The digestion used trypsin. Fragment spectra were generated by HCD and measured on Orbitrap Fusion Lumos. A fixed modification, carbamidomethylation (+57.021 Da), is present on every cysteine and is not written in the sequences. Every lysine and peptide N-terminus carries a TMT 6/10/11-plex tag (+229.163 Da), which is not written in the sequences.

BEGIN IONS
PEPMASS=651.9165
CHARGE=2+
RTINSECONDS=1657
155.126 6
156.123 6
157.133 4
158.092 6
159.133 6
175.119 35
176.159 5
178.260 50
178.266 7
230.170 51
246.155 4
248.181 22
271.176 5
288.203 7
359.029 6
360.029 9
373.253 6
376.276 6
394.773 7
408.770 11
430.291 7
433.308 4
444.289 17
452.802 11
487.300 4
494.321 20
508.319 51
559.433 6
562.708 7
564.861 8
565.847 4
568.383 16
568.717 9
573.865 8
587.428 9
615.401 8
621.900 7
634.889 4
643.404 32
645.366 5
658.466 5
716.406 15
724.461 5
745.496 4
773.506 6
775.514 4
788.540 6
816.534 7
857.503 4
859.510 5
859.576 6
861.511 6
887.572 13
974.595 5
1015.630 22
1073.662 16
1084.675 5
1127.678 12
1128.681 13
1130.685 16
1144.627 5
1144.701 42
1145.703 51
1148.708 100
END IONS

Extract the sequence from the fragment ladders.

The precursor sits at m/z 651.9165 with charge 2+, so the neutral mass is 1301.818 Da.

Reading the y ions from the C-terminus, with water plus a proton (19.018) as the start:
y1 175.119: +156.101 = R
y2 288.203: +113.084 = L/I
y4 487.300: +199.097 = possibly A + Q (order not shown)
y6 645.366: +158.066 = possibly A + S, or G + T (order not shown)
y7 716.406: +71.040 = A
MH+ exceeds the last y ion by 586.42, corresponding to K(+229.16) with the terminal +229.16

b ladder as read from the N-terminus, with a proton (1.007) as the base:
b1 587.428: +586.421 = K(+229.16) with the terminal +229.16
b2 658.466: +71.038 = A
b3 745.496: +87.030 = S
b4 816.534: +71.038 = A
b5 887.572: +71.038 = A
b6 1015.630: +128.058 = Q
What remains between the final b ion and the whole peptide (MH+, less water)? 269.19 = possibly L/I + R (order not shown)

KASAAQLR, calculated mass 1301.819 Da, is the peptide that was matched. The masses do not tell L from I, so that choice is not read from the ladders.

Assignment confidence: 99%
Peak annotations:
y1 175.119
y2 288.203
y4 487.300
y6 645.366
y7 716.406
b1 587.428
b2 658.466
b3 745.496
b4 816.534
b4 2+ 408.770
b5 887.572
b5 2+ 444.289
b6 1015.630
b6 2+ 508.319
b7 2+ 564.861
y1-NH3 158.092
y2-NH3 271.176
a1 559.433
a4 788.540
a5 859.576
p-NH3 2+ 643.404
intact tag 230.170